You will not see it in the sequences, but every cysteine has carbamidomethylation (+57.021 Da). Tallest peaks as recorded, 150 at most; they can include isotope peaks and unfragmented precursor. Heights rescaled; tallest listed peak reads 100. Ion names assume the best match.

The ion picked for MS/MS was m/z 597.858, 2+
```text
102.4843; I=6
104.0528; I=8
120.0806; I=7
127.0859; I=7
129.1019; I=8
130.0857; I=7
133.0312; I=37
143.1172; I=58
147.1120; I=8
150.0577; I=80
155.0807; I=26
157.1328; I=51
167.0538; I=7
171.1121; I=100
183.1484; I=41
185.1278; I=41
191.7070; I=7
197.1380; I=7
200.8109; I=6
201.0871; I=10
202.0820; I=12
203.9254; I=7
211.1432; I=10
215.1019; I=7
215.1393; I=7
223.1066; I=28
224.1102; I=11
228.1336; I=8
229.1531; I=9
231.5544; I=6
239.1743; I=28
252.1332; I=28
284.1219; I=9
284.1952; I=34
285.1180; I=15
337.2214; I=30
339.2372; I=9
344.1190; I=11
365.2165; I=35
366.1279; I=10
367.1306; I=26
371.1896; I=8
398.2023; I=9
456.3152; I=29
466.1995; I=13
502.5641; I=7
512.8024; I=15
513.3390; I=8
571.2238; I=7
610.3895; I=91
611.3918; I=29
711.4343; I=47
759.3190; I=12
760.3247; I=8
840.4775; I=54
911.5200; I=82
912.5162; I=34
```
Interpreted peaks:
127.0859 → internal PG-CO
129.1019 → y1-H2O
130.0857 → y1-NH3
143.1172 → a2
147.1120 → y1
155.0807 → internal PG
157.1328 → internal AI-CO
171.1121 → b2
183.1484 → internal PL-CO
185.1278 → internal AI
201.0871 → internal AE
211.1432 → internal PL
229.1531 → y2-NH3
252.1332 → internal PGP
284.1952 → b3
337.2214 → b4-H2O
365.2165 → internal PGPL
456.3152 → y4
512.8024 → y10^2
513.3390 → y5
610.3895 → y6
611.3918 → y6 13C
711.4343 → y7
840.4775 → y8
911.5200 → y9
912.5162 → y9 13C
Candidate: VAIAETPGPLVK
Reliability: almost certain
Matched intensity: 68%
Backbone bonds with an ion: 8 of 11
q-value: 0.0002
Organism: Brugia malayi
Residues whose order the peaks leave open: V1-A2, P9-V11

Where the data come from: Source organism: Brugia malayi. Recorded for this sample: material: whole worms; time: adult female; treatment: PNGase F deglycosylation in 18O water; extract: total tryptic peptides (no enrichment). Digestion: trypsin. Instrument and fragmentation method: Q Exactive, HCD.